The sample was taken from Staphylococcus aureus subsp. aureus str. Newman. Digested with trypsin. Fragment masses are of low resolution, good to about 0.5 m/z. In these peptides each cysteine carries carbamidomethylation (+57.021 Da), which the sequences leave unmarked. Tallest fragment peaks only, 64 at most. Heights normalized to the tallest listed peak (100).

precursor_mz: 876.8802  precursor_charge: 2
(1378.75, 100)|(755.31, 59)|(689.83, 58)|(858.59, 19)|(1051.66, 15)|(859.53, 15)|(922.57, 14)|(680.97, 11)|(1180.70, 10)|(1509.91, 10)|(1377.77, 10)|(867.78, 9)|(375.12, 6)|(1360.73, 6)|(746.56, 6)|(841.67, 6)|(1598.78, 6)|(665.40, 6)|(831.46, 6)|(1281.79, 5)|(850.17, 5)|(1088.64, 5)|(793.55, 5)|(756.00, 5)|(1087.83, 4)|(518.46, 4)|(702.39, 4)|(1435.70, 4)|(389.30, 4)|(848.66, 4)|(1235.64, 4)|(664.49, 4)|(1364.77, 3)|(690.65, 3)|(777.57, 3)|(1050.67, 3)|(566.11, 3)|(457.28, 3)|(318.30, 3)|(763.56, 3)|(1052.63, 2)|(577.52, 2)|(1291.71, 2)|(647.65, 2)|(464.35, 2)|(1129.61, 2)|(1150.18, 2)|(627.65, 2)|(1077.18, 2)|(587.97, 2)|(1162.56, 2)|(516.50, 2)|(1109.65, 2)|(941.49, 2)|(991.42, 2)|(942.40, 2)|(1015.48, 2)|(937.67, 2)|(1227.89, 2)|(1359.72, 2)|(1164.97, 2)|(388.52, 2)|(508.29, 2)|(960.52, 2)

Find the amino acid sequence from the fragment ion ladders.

Precursor record: m/z 876.8802 | charge 2+ | neutral mass 1751.746 Da.

With water plus a proton (19.018) as the starting point, the y ladder from the C-terminus reads:
y2 318.30: +299.28 = a gap that could be L/I + W
y3 389.30: +71.00 = A
y4 518.46: +129.16 = E
y5 665.40: +146.94 = F
y6 793.55: +128.15 = K/Q
y7 922.57: +129.02 = E
y8 1051.66: +129.09 = E
y9 1180.70: +129.04 = E
y10 1281.79: +101.09 = T
y11 1378.75: +96.96 = P
y12 1509.91: +131.16 = M
Whole peptide (MH+) minus the last y ion: 242.84 = a gap that could be D + K/Q, or E + N, or G + W, or R + S

b series, N-terminal residue first, counted from a proton (1.007):
b 702.39: +701.38 = residues left unassigned
b 831.46: +129.07 = E
b 960.52: +129.06 = E
b 1088.64: +128.12 = K/Q
b 1235.64: +147.00 = F
b 1364.77: +129.13 = E
b 1435.70: +70.93 = A
b 1598.78: +163.08 = Y
Interval from the last b ion to the full peptide (MH+ less H2O): 135.96 = residues left unassigned

These singly charged ions give only part of the sequence: <gap 242.84>MPTEEE(K/Q)FEAY<gap 135.96>.

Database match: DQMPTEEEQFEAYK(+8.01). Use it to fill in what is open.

Gap 242.84 -> DQ (243.086)
Gap 135.96 -> K(+8.01) (136.109)
Calculated mass 1751.744 Da; observed 1751.746 Da.

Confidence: 0.99
What each peak is:
- 318.30: y2
- 389.30: y3
- 518.46: y4
- 665.40: y5
- 793.55: y6
- 922.57: y7
- 1051.66: y8
- 1180.70: y9
- 1281.79: y10
- 1378.75: y11
- 689.83: y11²⁺
- 1509.91: y12
- 755.31: y12²⁺
- 702.39: b6
- 831.46: b7
- 960.52: b8
- 1088.64: b9
- 1235.64: b10
- 1364.77: b11
- 1435.70: b12
- 1598.78: b13
- 1360.73: y11-H2O
- 680.97: y11-H2O²⁺
- 746.56: y12-H2O²⁺
- 867.78: prec-H2O²⁺
- 1052.63: y8+i